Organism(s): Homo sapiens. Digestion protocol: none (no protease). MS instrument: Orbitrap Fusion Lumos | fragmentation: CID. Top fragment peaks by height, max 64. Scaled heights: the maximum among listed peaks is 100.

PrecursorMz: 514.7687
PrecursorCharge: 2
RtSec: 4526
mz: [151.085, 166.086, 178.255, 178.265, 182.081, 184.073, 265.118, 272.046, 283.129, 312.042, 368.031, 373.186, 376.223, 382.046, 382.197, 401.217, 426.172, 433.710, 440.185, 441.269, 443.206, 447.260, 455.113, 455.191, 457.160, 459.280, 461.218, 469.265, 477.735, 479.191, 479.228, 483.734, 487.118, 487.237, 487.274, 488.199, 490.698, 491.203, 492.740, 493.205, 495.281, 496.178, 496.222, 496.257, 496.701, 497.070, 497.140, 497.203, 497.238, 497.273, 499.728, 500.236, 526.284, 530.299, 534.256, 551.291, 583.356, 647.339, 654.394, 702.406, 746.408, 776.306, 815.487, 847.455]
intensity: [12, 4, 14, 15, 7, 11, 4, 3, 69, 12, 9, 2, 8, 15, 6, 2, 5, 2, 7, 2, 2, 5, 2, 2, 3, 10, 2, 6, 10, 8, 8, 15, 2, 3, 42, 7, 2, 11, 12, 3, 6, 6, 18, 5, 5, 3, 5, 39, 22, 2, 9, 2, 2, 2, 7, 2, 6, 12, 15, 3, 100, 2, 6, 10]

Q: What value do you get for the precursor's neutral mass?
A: The expression (m/z − 1.00728) × 2 evaluates to 1027.523 Da.

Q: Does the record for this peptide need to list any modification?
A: Nope.

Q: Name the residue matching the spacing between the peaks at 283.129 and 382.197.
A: That is a gap of 99.068, so it matches valine (V) (residue mass 99.068).

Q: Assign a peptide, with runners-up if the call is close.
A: YELQLVTY
Posterior probability: 0.99

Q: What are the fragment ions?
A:
182.081,y1+
265.118,a2+
283.129,y2+
382.197,y3+
495.281,y4+
534.256,b4+
647.339,b5+
746.408,b6+
847.455,b7+

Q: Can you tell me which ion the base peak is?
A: The signal at m/z 746.408 is annotated b6+: the first 6 residues (YELQLV), charge 1+.